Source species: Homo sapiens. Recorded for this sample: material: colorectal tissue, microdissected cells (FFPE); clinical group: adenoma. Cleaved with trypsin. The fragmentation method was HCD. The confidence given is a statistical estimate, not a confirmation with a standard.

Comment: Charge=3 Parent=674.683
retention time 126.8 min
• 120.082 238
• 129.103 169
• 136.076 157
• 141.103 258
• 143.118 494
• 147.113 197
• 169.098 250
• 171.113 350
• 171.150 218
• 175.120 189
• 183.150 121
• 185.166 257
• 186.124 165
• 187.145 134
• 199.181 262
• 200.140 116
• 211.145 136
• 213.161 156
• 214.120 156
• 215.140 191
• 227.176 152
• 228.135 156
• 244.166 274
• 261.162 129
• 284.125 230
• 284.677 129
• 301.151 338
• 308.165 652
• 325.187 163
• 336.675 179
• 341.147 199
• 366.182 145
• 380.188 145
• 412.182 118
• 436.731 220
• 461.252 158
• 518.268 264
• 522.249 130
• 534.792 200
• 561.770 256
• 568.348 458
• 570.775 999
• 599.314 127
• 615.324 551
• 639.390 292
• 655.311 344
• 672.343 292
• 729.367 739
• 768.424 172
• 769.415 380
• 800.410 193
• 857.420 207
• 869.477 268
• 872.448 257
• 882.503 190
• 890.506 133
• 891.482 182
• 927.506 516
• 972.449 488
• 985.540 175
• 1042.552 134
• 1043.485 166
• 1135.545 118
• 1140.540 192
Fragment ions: 175.120 y1 +R, 461.252 y5, 518.268 y6 +G, 615.324 y7 +P, 308.165 y7^2, 672.343 y8 +G, 336.675 y8^2, 729.367 y9 +G, 800.410 y10 +A, 857.420 y11 +G, 972.449 y12 +N(+0.98), 1043.485 y13 +A, 522.249 y13^2, 1140.540 y14 +P, 570.775 y14^2, 227.176 b2 +LL, 599.314 b6, 769.415 b8 +VA, 882.503 b9 +L, 655.311 y8-NH3, 561.770 y14-H2O^2, 199.181 a2, 141.103 int PA-CO, 143.118 int LG-CO, 169.098 int PA, 171.113 int LG, 183.150 int LP-CO, 211.145 int LP, 228.135 int GVA, 284.125 int PAN(+0.98), 341.147 int PAN(+0.98)G, 412.182 int PAN(+0.98)GA
Candidates:
- LLGEEGVALPAN(+0.98)GAGGPGGASAR (very strong)
Calculated mass: 2021.0178 Da; Explained intensity: 59%; Backbone bonds with an ion: 14 of 22; Protein's organism: Homo sapiens; Observed mass: 2021.027 Da; Stretches of unproven order: G3-G6, V7-A8, G19-A22